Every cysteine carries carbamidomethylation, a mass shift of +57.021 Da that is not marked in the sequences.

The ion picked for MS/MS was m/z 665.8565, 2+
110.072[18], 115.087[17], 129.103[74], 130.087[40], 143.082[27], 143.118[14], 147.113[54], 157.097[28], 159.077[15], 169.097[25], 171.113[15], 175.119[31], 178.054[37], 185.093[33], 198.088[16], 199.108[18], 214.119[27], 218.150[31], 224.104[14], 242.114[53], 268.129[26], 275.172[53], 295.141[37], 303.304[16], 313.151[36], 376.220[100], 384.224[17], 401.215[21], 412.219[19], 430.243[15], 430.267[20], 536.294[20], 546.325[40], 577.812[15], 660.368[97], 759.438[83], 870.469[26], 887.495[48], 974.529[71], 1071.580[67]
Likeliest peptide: ASTPSQVNGITGAK - firm
Theoretical neutral mass: 1329.6888 Da; Mass error: +7.2 ppm; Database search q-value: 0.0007; From protein: Myb-binding protein 1A (Mybbp1a, Q7TPV4); Location: 1230-1243; Taxon: Mus musculus; Neutral mass: 1329.698 Da; Stretches of unproven order: A1-S2, G9-I10
Assigned peaks: 376.220 y4, 660.368 y7, 759.438 y8, 129.103 y1-H2O, 974.529 y10, 1071.580 y11, 147.113 y1, 275.172 y3, 242.114 b3-H2O, 887.495 y9, 546.325 y6, 130.087 y1-NH3, 295.141 int. PSQ-H2O, 313.151 int. PSQ, 185.093 int. PS, 218.150 y2, 157.097 int. PS-CO, 214.119 int. VN, 870.469 y9-NH3, 536.294 y11^2+, 412.219 int. PSQV, 199.108 int. TP, 384.224 int. VNGI, 159.077 b2, 577.812 y12-H2O^2+, 171.113 int. GI, 143.118 int. GI-CO

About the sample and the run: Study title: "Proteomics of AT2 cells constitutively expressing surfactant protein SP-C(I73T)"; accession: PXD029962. The sample was obtained from Mus musculus. The sample: strain: C57BL/6J; material: isolated lung alveolar type 2 cells; genotype: wild type (WT/CreERT). Peptides were produced with trypsin as the protease. Instrument used: Q Exactive HF. Fragmentation used: HCD.